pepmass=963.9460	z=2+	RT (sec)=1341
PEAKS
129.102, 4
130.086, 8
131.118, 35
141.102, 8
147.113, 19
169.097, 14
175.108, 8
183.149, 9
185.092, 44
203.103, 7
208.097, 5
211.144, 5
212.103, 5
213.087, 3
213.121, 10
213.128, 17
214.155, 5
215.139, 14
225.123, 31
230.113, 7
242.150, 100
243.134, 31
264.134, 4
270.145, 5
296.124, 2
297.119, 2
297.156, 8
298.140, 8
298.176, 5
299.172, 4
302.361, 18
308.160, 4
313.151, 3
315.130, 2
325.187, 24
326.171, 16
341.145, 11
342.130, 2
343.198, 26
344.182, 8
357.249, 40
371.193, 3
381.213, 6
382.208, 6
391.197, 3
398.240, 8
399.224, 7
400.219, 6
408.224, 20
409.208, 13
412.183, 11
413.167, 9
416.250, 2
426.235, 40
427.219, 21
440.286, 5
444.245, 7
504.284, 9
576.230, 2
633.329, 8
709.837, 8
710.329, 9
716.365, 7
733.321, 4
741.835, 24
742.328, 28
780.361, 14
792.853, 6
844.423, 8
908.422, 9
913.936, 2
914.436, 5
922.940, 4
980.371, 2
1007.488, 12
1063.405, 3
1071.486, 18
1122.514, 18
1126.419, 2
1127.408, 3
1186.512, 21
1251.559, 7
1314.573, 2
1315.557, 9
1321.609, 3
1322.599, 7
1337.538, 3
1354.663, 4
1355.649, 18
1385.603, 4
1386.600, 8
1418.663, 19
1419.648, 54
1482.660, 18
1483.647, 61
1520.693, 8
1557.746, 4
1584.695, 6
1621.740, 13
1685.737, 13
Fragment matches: 147.113 is y1 +K | 357.249 is y3 +PI | 504.284 is y4 +M[Oxidation] | 633.329 is y5 +E | 780.361 is y6 +M[Oxidation] | 1315.557 is y10 | 1386.600 is y11 +A | 1483.647 is y12 +P | 742.328 is y12^2 | 1584.695 is y13 +T | 792.853 is y13^2 | 1685.737 is y14 +T | 242.150 is b2 +LQ | 343.198 is b3 +T | 444.245 is b4 +T | 129.102 is y1-H2O | 130.086 is y1-NH3 | 440.286 is y4-CH4SO | 716.365 is y6-CH4SO | 1251.559 is y10-CH4SO | 1322.599 is y11-CH4SO | 1419.648 is y12-CH4SO | 710.329 is y12-CH4SO^2 | 733.321 is y12-H2O^2 | 1520.693 is y13-CH4SO | 1621.740 is y14-CH4SO | 225.123 is b2-NH3 | 325.187 is b3-H2O | 326.171 is b3-NH3 | 426.235 is b4-H2O | 427.219 is b4-NH3 | 214.155 is a2 | 416.250 is a4 | 141.102 is internal PA-CO | 169.097 is internal PA | 175.108 is internal TT-CO | 183.149 is internal PI-CO | 185.092 is internal TT-H2O | 203.103 is internal TT | 211.144 is internal PI | 212.103 is internal QT-H2O | 230.113 is internal QT | 270.145 is internal TPA | 297.156 is internal PAQ | 315.130 is internal AQD | 371.193 is internal TTPA | 412.183 is internal PAQD
Likeliest peptide: LQTTPAQDYEM[Oxidation]EM[Oxidation]PIK
Estimated probability: 0.99
Mods: oxidation on M11 and oxidation on M13; Formula: C82H131N19O30S2; Precursor mass error: +1.2 ppm; Explained intensity: 61%; Bond coverage: 10 of 15; Organism: Legionella pneumophila; Residues the ladder does not order: L1-Q2, Q7-E10, P14-I15

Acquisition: The sample under study is from Legionella pneumophila. The digest was prepared with trypsin. The mass spectrometer used was Q Exactive, with HCD as the fragmentation method.